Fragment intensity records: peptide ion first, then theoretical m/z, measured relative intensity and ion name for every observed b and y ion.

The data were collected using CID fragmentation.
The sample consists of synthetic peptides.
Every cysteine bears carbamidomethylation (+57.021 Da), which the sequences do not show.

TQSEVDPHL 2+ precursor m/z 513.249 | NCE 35
230.1135 : 28 <b2>
269.1608 : 3 <y2>
317.1456 : 4 <b3>
366.2136 : 100 <y3>
398.6954 : 18 <y7 2+>
446.1881 : 7 <b4>
447.7012 : 9 <b8 2+>
462.7247 : 2 <y8 2+>
481.2405 : 85 <y4>
545.2566 : 8 <b5>
580.3090 : 10 <y5>
660.2835 : 64 <b6>
709.3515 : 5 <y6>
796.3835 : 72 <y7>

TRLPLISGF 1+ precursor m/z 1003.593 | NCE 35
371.2401 : 11 <b3>
423.2238 : 14 <y4>
468.2929 : 25 <b4>
536.3079 : 14 <y5>
581.3770 : 29 <b5>
633.3607 : 89 <y6>
694.4610 : 18 <b6>
746.4447 : 36 <y7>
781.4930 : 25 <b7>
838.5145 : 100 <b8>
902.5458 : 11 <y8>

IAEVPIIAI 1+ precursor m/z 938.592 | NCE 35
314.1711 : 2 <b3>
316.2231 : 2 <y3>
413.2395 : 8 <b4>
510.2922 : 4 <b5>
526.3599 : 92 <y5>
623.3763 : 32 <b6>
625.4283 : 8 <y6>
736.4603 : 100 <b7>
754.4709 : 4 <y7>
807.4974 : 81 <b8>
825.5081 : 2 <y8>

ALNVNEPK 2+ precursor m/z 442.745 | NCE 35
185.1284 : 22 <b2>
244.1656 : 13 <y2>
299.1714 : 8 <b3>
350.6848 : 9 <y6 2+>
373.2082 : 4 <y3>
398.2398 : 10 <b4>
407.2269 : 6 <y7 2+>
487.2511 : 21 <y4>
512.2827 : 3 <b5>
586.3195 : 14 <y5>
641.3253 : 7 <b6>
700.3624 : 100 <y6>

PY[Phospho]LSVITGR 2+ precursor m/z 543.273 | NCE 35
175.1190 : 3 <y1>
232.1404 : 6 <y2>
333.1881 : 34 <y3>
341.0897 : 71 <b2>
446.2722 : 60 <y4>
454.1738 : 40 <b3>
494.7468 : 1 <y8 2+>
632.3726 : 63 <y6>
640.2742 : 20 <b5>
745.4567 : 100 <y7>
753.3583 : 12 <b6>
854.4059 : 2 <b7>
911.4274 : 1 <b8>
988.4863 : 21 <y8>

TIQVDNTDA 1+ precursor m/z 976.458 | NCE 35
343.1976 : 18 <b3>
442.2660 : 16 <b4>
535.1995 : 5 <y5>
557.2930 : 22 <b5>
634.2679 : 29 <y6>
671.3359 : 18 <b6>
762.3264 : 86 <y7>
772.3835 : 82 <b7>
887.4105 : 100 <b8>

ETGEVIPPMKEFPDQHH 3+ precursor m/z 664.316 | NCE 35
317.1406 : 2 <y5 2+>
390.6748 : 2 <y6 2+>
516.2300 : 2 <b5>
584.7639 : 2 <y9 2+>
629.3141 : 5 <b6>
633.2739 : 19 <y5>
679.8367 : 3 <b12 2+>
681.8166 : 100 <y11 2+>
738.3586 : 18 <y12 2+>
780.3423 : 2 <y6>
787.8928 : 19 <y13 2+>
852.4141 : 2 <y14 2+>
880.9249 : 14 <y15 2+>
909.3849 : 1 <y7>
918.4352 : 4 <b16 2+>

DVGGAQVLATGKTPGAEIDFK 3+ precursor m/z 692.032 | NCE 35
215.1026 : 3 <b2>
438.7267 : 4 <y8 2+>
581.8088 : 2 <y11 2+>
599.8250 : 4 <b13 2+>
627.3097 : 1 <b7>
632.3326 : 2 <y12 2+>
667.8512 : 4 <y13 2+>
724.3932 : 4 <y14 2+>
773.9274 : 2 <y15 2+>
837.9567 : 6 <y16 2+>
873.4753 : 3 <y17 2+>
876.4462 : 4 <y8>
901.9860 : 6 <y18 2+>
930.4967 : 100 <y19 2+>

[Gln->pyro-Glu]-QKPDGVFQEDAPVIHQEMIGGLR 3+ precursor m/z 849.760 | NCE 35
337.1870 : 1 <b3>
402.2459 : 7 <y4>
452.2140 : 10 <b4>
506.7404 : 2 <b9 2+>
515.3300 : 4 <y5>
520.7689 : 18 <y9 2+>
577.3110 : 7 <y10 2+>
599.7724 : 1 <b11 2+>
608.3038 : 8 <b6>
626.8452 : 1 <y11 2+>
646.3705 : 10 <y6>
648.2988 : 2 <b12 2+>
675.3715 : 13 <y12 2+>
710.8901 : 61 <y13 2+>
755.3723 : 5 <b7>
768.4036 : 4 <y14 2+>
775.4131 : 100 <y7>
822.9045 : 11 <b15 2+>
832.9249 : 11 <y15 2+>
883.4308 : 2 <b8>
886.9338 : 8 <b16 2+>
896.9542 : 6 <y16 2+>
903.4717 : 23 <y8>
951.4550 : 6 <b17 2+>
970.4883 : 35 <y17 2+>
1012.4734 : 2 <b9>
1016.9753 : 3 <b18 2+>
1020.0226 : 3 <y18 2+>
1040.5305 : 24 <y9>
1048.5333 : 30 <y19 2+>
1073.5173 : 4 <b19 2+>
1106.0468 : 2 <y20 2+>
1127.5004 : 30 <b10>
1130.5388 : 2 <b21 2+>
1153.6146 : 9 <y10>
1154.5731 : 18 <y21 2+>
1187.0808 : 1 <b22 2+>
1198.5375 : 10 <b11>
1252.6831 : 2 <y11>
1349.7358 : 4 <y12>
1394.6587 : 5 <b13>
1420.7729 : 3 <y13>
1507.7427 : 5 <b14>

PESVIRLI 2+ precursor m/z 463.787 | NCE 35
227.1026 : 36 <b2>
245.1860 : 3 <y2>
314.1347 : 9 <b3>
341.6978 : 10 <b6 2+>
398.2398 : 26 <b7 2+>
401.2871 : 10 <y3>
413.2031 : 7 <b4>
514.3712 : 23 <y4>
526.2871 : 2 <b5>
613.4396 : 12 <y5>
682.3882 : 8 <b6>
700.4716 : 100 <y6>
795.4723 : 4 <b7>
829.5142 : 12 <y7>